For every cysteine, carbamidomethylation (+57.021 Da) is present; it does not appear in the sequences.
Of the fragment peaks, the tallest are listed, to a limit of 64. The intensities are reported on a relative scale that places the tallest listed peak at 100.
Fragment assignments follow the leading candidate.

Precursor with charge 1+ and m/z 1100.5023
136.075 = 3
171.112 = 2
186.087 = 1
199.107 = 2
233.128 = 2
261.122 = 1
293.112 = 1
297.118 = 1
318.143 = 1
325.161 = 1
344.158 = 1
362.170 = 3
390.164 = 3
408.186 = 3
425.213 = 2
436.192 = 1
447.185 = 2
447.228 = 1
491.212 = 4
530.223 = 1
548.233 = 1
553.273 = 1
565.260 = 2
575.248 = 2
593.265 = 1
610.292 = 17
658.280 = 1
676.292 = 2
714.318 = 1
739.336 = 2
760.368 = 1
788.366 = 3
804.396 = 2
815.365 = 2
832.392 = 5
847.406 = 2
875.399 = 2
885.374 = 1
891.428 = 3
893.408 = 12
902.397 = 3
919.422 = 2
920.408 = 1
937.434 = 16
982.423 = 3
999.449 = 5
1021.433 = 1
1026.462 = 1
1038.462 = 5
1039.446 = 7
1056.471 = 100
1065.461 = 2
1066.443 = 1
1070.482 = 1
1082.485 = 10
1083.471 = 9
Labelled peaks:
- y3+, 425.21
- y4+, 553.27
- y5+, 610.29
- y6+, 739.34
- y7+, 902.40
- y8+, 999.45
- b2+, 199.11
- b3+, 362.17
- b4+, 491.21
- b5+, 548.23
- b6+, 676.29
- b7+, 832.39
- b8+, 919.42
- y5-NH3+, 593.27
- y7-NH3+, 885.37
- y8-NH3+, 982.42
- b5-H2O+, 530.22
- b6-H2O+, 658.28
- b7-NH3+, 815.37
- a2+, 171.11
- a7+, 804.40
- a8+, 891.43
- parent-H2O+, 1082.49
- parent-NH3+, 1083.47
- int(PYE), 390.16
- int(PYEG), 447.19
- imm(Y), 136.08
Peptide matches:
  TPYEGQRSY (very strong)
PTMs: none; Elemental formula: C48H69N13O17; Theoretical neutral mass: 1099.4934 Da; Error: +1.4 ppm; Matched intensity: 34%; Cleavages seen: 8 of 8; From protein: Regulator of nonsense transcripts 1 (UPF1, Q92900); Location: 805-813; Order taken from the database: none

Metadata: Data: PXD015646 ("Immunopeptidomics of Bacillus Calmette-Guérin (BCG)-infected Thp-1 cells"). Experimental condition: organism: Homo sapiens infected with Mycobacterium bovis BCG; strain: THP-1; material: macrophage-like cells (PMA-differentiated); treatment: infection with BCG-GFP; extract: HLA class I-bound peptides (W6/32 immunoprecipitation); fraction: pooled odd HPLC fractions. Was there a digestion step? No, the peptides were measured without protease treatment. Note that the instrument was Orbitrap Fusion Lumos.